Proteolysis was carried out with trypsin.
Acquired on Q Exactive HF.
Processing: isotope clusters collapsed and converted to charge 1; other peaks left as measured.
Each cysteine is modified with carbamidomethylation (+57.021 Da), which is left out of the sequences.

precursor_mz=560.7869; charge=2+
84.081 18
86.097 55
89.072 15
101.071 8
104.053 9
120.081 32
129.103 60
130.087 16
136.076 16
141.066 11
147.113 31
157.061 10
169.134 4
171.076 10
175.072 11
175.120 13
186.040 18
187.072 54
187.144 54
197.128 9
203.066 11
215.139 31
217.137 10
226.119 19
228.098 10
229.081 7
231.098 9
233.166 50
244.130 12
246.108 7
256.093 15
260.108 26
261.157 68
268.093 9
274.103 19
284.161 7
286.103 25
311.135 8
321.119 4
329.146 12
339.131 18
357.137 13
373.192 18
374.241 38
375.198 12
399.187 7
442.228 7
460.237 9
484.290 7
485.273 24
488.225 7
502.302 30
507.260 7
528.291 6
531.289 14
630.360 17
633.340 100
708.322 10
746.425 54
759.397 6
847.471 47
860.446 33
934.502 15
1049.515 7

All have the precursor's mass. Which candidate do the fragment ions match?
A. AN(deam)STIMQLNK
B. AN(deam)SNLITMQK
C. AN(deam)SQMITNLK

A fits best. Number of matched b and y ions: 10 for A, 7 for B and 7 for C.

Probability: 99%
Ion assignments: 84.08: immonium K-NH3; 86.10: immonium L/I; 101.07: immonium Q; 104.05: immonium M; 129.10: y1-H2O; 130.09: y1-NH3; 147.11: y1; 175.07: int. N(deam)S-CO; 187.07: b2; 187.14: int. TI-CO; 197.13: int. TI-H2O; 203.07: int. N(deam)S; 215.14: int. TI; 244.13: y2-NH3; 246.11: a3; 256.09: b3-H2O; 260.11: int. MQ; 261.16: y2; 274.10: b3; 357.14: b4-H2O; 373.19: int. IMQ; 374.24: y3; 484.29: y4-H2O; 485.27: y4-NH3; 502.30: y4; 633.34: y5; 746.43: y6; 847.47: y7; 934.50: y8